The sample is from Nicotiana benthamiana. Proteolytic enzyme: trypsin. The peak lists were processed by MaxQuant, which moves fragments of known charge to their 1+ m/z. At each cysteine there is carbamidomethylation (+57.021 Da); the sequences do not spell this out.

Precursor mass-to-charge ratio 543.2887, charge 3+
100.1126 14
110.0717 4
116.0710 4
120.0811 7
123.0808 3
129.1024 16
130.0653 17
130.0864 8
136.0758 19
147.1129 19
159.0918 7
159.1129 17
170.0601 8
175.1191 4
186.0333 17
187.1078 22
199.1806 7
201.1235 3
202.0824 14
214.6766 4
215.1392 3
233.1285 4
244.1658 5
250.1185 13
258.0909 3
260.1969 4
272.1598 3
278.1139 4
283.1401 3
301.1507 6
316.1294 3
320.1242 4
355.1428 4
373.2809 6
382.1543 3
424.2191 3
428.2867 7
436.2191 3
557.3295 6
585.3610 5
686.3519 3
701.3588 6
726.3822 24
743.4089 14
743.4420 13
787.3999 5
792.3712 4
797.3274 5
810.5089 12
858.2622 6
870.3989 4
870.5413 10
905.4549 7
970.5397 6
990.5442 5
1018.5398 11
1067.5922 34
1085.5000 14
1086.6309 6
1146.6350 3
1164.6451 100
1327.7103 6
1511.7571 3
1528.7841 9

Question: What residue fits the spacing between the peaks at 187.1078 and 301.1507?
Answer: Subtraction gives 114.0429, which matches the residue mass of asparagine (N) (114.0429).

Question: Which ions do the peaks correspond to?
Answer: {"129.1024": "y1-H2O+", "130.0864": "y1-NH3+", "136.0758": "imm Y", "147.1129": "y1+", "159.1129": "a2+", "187.1078": "b2+", "202.0824": "internal SN", "250.1185": "internal NY-CO", "258.0909": "internal PC", "260.1969": "y2+", "278.1139": "internal NY", "283.1401": "b3-H2O+", "301.1507": "b3+", "355.1428": "internal PPC", "373.2809": "y3+", "585.3610": "y5+", "810.5089": "y7+", "970.5397": "y8+", "1067.5922": "y9+", "1146.6350": "y10-H2O+", "1164.6451": "y10+", "1327.7103": "y11+", "1511.7571": "y13-NH3+", "1528.7841": "y13+"}

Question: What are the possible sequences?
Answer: VSNYPPCPKPDLIK (confident, 99%)

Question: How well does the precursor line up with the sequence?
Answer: Calculated m/z 543.2886 implies an error of +0.2 ppm.